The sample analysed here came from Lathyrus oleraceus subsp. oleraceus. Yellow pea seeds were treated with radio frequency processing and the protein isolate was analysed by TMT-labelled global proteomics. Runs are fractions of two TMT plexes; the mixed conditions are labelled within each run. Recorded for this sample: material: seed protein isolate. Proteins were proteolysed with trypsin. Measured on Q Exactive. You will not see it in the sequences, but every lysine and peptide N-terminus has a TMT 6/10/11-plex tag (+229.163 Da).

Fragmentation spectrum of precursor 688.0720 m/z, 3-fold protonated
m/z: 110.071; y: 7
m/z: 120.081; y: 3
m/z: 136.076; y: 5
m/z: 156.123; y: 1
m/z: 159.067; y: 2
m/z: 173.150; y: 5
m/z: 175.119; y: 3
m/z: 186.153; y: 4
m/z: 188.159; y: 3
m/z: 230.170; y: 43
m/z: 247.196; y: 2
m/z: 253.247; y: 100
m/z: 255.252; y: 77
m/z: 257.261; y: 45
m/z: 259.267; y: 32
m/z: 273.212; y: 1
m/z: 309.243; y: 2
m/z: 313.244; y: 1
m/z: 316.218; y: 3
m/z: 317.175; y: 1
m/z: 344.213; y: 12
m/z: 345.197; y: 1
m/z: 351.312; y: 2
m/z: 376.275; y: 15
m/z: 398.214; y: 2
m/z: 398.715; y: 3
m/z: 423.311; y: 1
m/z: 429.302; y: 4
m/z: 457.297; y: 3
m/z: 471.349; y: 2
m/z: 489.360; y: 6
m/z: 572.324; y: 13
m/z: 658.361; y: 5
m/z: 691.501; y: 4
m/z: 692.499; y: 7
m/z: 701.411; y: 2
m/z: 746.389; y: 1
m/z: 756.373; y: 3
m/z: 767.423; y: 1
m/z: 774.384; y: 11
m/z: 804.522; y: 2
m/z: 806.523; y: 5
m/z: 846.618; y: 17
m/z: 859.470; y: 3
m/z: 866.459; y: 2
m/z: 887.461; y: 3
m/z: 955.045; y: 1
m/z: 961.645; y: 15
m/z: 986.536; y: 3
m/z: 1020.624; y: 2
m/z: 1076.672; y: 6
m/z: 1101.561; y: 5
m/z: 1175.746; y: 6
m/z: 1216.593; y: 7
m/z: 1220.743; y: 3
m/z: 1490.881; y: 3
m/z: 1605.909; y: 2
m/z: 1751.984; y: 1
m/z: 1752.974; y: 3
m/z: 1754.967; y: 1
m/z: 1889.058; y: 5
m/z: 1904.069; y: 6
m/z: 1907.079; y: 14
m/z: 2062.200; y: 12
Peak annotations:
m/z 376.275: y1 +K
m/z 489.360: y2 +L
m/z 846.618: y3 +K
m/z 961.645: y4 +D
m/z 1076.672: y5 +D
m/z 1175.746: y6 +V
m/z 1490.881: y9 +DSI
m/z 1605.909: y10 +D
m/z 344.213: b1 +N
m/z 457.297: b2 +L
m/z 572.324: b3 +D
m/z 774.384: b5 +DS
m/z 887.461: b6 +I
m/z 986.536: b7 +V
m/z 1101.561: b8 +D
m/z 1216.593: b9 +D
m/z 471.349: y2-H2O
m/z 756.373: b5-H2O
m/z 316.218: a1
m/z 429.302: a2
m/z 746.389: a5
m/z 859.470: a6
m/z 2062.200: p
m/z 230.170: tag ion
Match: NLDDSIVDDKLK
Confidence: 99%
Lower-ranked matches: none close
Molecular formula: C82[13C]12H159N18[15N]3O29
Calculated mass: 2061.1926 Da
Precursor error: +0.8 ppm
Share of listed intensity explained: 35%
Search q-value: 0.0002
Protein: Polyadenylate-binding protein (KIW84_073253, A0A9D4VN47)
Position in protein: 326-337
Species: Pisum sativum
Precursor neutral mass: 2061.194 Da